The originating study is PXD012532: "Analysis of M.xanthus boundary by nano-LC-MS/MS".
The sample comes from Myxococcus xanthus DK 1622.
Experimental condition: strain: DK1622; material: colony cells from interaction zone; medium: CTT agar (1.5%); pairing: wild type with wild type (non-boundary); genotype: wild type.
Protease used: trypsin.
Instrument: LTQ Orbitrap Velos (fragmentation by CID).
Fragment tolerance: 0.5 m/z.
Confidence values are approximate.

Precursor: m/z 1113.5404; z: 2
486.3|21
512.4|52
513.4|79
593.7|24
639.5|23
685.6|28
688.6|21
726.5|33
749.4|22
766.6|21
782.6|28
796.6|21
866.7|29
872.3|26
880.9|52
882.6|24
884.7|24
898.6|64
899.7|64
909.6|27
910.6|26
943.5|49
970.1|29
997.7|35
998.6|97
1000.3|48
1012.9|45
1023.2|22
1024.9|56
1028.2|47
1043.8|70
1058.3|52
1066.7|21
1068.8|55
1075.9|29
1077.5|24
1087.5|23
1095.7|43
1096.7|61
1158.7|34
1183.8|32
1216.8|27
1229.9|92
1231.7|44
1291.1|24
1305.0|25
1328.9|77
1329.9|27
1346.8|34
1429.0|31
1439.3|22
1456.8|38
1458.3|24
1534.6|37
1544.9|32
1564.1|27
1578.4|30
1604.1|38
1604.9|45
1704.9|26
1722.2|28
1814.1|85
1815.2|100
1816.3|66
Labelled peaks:
y5	593.7
y8 +GMV	880.9
y9 +Y	1043.8
y10 +D	1158.7
y11 +A	1229.9
y12 +V	1328.9
y13 +Q	1456.8
y14 +F	1604.1
y16 +PI	1814.1
b8	898.6
b9 +V	997.7
b10 +A	1068.8
b11 +D	1183.8
b12 +Y	1346.8
b16	1704.9
y16 isotope	1815.2
Proposed sequence: DPEAPIFQVADYGMVADLFK
Conf.: 99%
Other contenders: none
Modifications: none; Molecular formula: C103H152N22O31S; Bonds covered: 10 of 19; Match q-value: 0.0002; Measured neutral mass: 2225.066 Da; Residues the ladder does not order: D1-A4, P5-I6, G13-V15, D17-K20